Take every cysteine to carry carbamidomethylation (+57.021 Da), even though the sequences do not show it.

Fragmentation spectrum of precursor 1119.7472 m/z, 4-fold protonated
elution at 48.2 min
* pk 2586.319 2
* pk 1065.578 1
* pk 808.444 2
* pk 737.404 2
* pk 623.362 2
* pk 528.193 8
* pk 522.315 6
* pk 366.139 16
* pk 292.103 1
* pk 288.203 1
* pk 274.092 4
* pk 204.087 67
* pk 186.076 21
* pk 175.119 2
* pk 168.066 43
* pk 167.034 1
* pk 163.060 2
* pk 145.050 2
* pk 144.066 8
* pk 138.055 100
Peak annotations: none made
Possible sequences: unknown
Precursor neutral mass: 4474.960 Da

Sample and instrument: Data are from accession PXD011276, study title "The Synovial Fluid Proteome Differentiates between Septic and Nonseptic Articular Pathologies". Derived from Equus caballus. Sample details: material: synovial fluid; health: healthy; collection: post mortem, abattoir; extract: ProteoMiner low-abundance protein enrichment, on-bead tryptic digest. The protease used was trypsin. The measurements were made on Q Exactive.